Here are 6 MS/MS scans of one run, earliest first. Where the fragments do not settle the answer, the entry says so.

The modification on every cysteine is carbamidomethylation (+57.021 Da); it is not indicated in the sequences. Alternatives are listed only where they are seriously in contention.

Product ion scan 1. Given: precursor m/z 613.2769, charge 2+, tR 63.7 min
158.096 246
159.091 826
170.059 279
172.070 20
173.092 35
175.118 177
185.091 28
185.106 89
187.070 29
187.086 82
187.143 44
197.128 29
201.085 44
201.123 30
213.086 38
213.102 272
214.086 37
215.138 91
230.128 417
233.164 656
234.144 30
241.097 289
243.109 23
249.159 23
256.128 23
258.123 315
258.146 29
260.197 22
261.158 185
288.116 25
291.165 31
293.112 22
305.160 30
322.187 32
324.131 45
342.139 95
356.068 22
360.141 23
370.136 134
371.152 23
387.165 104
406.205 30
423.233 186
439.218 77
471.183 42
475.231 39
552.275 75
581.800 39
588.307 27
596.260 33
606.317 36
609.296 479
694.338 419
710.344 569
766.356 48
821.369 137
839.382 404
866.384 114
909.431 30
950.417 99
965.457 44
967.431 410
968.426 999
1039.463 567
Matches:
#1 WAEETGQ[Deamidated]TFR	99%
Precursor neutral mass: 1224.539 Da
Interpreted peaks:
imm(W) 159.091
int. AE-CO 173.092
y1 175.118
int. GQ[Deamidated] 187.070
int. AE 201.085
a2 230.128
b2 258.123
int. ETG 288.116
y2-NH3 305.160
y2 322.187
int. EET 360.141
b3 387.165
y3-NH3 406.205
y3 423.233
y4 552.275
y5 609.296
y6 710.344
y7-H2O 821.369
y7 839.382
y8-H2O 950.417
y8 968.426
y9 1039.463

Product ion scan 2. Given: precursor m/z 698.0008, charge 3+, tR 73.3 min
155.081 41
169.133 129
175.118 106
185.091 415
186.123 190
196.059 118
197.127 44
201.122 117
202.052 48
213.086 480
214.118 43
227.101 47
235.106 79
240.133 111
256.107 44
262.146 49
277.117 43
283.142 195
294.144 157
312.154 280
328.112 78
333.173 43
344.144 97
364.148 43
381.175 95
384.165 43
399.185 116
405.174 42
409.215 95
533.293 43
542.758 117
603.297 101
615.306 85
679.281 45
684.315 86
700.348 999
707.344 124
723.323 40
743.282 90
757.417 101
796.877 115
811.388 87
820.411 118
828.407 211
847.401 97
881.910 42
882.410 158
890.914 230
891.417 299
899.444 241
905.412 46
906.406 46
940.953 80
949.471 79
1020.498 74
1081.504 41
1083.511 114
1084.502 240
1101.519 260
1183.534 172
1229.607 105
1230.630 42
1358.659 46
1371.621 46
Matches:
#1 N[Deamidated]AVETSFEKWAQPGHFSR	90%
Precursor neutral mass: 2090.981 Da
Interpreted peaks:
y1 175.118
y2 262.146
int. SFE 364.148
y3 409.215
y5 603.297
y6 700.348
y7-NH3 811.388
y7 828.407
y8-NH3 882.410
y8 899.444

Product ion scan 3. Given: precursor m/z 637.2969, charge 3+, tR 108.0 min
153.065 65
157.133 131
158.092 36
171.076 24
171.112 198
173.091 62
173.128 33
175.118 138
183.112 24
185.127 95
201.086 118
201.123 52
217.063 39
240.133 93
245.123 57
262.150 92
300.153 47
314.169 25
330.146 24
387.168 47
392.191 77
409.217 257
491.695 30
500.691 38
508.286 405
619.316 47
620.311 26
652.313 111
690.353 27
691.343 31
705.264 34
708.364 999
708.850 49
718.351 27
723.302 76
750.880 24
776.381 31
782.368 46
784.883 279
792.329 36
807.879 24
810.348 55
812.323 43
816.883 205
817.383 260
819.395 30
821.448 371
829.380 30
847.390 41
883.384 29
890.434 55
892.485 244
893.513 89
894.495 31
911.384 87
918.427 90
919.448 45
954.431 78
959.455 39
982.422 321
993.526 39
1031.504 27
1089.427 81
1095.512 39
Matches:
#1 AVCM[Oxidation]ISNSTAISEVFSR and a sodium ion in place of a proton (+21.982 Da), position not fixed by the fragments	40%
Precursor neutral mass: 1908.869 Da
Interpreted peaks:
y1-NH3 158.092
b2 171.112
y1 175.118
y2-NH3 245.123
y2 262.150
y3-NH3 392.191
y3 409.217
y4 508.286
b7 792.329
y9 1031.504

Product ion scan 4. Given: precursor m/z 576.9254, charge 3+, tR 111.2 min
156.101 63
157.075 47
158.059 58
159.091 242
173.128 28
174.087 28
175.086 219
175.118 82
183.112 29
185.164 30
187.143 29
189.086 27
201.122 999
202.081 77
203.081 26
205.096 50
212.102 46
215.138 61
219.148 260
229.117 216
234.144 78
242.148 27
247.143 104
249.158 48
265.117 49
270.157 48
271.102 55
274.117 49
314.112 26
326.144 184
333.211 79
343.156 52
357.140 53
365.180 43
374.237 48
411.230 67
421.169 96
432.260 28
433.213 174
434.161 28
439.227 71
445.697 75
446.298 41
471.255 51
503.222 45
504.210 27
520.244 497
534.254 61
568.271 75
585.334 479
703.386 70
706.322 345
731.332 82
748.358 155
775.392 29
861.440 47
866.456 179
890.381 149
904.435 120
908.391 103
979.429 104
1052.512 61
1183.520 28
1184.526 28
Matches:
#1 DIESTGFAW[Oxidation]WSGNSR	75%
Precursor neutral mass: 1727.754 Da
Interpreted peaks:
imm(W) 159.091
int. NS-CO 174.087
y1 175.118
int. ST 189.086
a2 201.122
int. NS 202.081
int. GF 205.096
b2 229.117
int. AW[Oxidation] 274.117
y4 433.213
y7-H2O++ 445.697
y5-NH3 503.222
y5 520.244
y6 706.322
y7-H2O 890.381
y7 908.391
y8 979.429
y10 1183.520
y10 13C 1184.526

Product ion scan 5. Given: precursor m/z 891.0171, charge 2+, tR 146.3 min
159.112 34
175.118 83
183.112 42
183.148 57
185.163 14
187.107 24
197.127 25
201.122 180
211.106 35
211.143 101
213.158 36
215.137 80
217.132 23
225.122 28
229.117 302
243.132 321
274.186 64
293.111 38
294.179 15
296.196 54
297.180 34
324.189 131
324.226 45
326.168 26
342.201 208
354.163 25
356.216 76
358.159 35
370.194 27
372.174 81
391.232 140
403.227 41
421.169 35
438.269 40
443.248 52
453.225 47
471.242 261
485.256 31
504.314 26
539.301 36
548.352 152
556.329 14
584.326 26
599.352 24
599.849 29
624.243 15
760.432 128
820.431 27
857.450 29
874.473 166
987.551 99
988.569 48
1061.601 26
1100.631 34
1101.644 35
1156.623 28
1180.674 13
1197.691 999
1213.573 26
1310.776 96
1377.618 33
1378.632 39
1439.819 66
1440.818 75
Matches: unidentified
Precursor neutral mass: 1780.020 Da

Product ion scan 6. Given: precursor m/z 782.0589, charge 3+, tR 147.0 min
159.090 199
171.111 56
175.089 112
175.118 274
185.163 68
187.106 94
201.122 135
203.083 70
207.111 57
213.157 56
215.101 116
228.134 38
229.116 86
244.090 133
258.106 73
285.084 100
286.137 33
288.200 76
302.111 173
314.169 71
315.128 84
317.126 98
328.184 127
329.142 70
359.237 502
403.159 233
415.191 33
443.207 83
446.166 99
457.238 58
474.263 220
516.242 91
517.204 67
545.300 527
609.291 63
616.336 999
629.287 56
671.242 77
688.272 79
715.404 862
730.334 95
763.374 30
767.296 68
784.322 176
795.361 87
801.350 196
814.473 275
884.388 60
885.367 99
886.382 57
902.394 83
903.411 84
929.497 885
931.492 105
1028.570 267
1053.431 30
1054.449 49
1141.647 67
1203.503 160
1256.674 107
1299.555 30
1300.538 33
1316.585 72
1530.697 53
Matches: no confident match
Precursor neutral mass: 2343.155 Da

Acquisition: The digest was prepared with trypsin. What were the spectra measured on? Q Exactive.